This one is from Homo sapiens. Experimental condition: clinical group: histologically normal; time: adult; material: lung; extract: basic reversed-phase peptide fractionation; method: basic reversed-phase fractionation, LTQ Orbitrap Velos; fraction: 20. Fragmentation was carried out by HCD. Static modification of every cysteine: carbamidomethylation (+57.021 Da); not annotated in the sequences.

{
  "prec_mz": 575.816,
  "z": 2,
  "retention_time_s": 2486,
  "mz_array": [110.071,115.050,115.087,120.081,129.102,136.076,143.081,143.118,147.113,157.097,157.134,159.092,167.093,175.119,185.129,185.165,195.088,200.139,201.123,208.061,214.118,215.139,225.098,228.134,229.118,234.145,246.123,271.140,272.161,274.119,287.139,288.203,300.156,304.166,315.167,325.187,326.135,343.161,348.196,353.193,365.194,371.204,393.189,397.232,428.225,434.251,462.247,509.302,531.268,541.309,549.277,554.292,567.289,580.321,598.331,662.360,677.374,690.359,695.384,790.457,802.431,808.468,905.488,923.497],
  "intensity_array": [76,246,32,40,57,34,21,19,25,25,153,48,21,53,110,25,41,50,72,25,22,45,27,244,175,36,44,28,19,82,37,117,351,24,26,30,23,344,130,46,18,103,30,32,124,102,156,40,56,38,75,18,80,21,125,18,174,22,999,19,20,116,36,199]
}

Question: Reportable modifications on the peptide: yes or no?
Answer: Yes, list carbamylation on the N-terminus.

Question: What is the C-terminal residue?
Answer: Lysine (K)

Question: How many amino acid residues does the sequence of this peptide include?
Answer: The peptide has 11 residues.

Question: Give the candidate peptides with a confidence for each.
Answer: (+43.01)-AIDLPGLGHSK, probability 99%

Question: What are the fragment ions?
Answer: immonium H 110.071; b1 115.050; y1-H2O 129.102; y1 147.113; GH-CO internal 167.093; GH internal 195.088; a2 200.139; ID-CO internal 201.123; HS internal 225.098; b2 228.134; ID internal 229.118; y2 234.145; a3 315.167; PGLG internal 325.187; b3 343.161; y7++ 348.196; y3-H2O 353.193; GLGH internal 365.194; y3 371.204; y4 428.225; y9++ 462.247; y5 541.309; PGLGHS internal 549.277; y6-H2O 580.321; y6 598.331; y7-H2O 677.374; y7 695.384; y8-H2O 790.457; y8 808.468; y9-H2O 905.488; y9 923.497